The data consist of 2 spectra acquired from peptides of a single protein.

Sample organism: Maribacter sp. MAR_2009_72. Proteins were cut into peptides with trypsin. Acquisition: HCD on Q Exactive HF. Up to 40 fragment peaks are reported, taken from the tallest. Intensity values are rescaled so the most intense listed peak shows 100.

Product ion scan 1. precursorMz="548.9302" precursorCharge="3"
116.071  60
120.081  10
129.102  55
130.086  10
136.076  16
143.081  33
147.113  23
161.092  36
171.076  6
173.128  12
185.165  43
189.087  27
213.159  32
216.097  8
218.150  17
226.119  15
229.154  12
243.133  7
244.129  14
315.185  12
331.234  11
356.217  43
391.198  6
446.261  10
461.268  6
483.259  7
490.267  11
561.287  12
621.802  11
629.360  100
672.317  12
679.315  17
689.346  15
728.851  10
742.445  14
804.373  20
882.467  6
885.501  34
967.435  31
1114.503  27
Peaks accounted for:
y1	147.113
y2	218.150
y3	331.234
y4	446.261
y5	561.287
y6	689.346
y7	804.373
y8	967.435
y9	1114.503
y10(2+)	621.802
y11(2+)	679.315
y12(2+)	728.851
b2	189.087
y1-18	129.102
y1-17	130.086
y6-17	672.317
b2-18	171.076
a2	161.092
internal-DKF	391.198
internal-VDKF	490.267
immonium F	120.081
immonium Y	136.076
Peptide: STVDKFYDQDDLAK (99%)

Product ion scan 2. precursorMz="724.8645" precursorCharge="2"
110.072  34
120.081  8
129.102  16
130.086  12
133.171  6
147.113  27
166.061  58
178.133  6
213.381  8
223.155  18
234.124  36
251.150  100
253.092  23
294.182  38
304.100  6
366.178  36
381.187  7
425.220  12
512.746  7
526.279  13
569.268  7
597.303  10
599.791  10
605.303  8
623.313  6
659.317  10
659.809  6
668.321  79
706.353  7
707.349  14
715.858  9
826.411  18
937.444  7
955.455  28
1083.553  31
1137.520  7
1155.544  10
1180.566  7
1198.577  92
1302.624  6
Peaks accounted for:
y1	147.113
y2	294.182
y3	425.220
y5	597.303
y7	826.411
y8	955.455
y9	1083.553
y10	1198.577
y10(2+)	599.791
y11(2+)	668.321
b2	251.150
b3	366.178
b5	623.313
b10	1155.544
b11	1302.624
y1-18	129.102
y1-17	130.086
y8-18	937.444
y10-18	1180.566
y11-18(2+)	659.317
y11-17(2+)	659.809
b5-18	605.303
b6-18	706.353
b10-18	1137.520
b10-18(2+)	569.268
a2	223.155
precursor-18(2+)	715.858
internal-HD	253.092
internal-HDK	381.187
immonium H	110.072
immonium F	120.081
Peptide: IHDKETQATMFK (99%)

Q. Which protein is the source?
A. Aspartate--tRNA ligase (aspS, A0ABY0UVU8, Maribacter dokdonensis).

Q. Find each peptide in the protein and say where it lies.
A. STVDKFYDQDDLAK (362-375), IHDKETQATMFK (487-498).

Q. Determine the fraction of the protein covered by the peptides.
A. Coverage 4% (26/584 residues).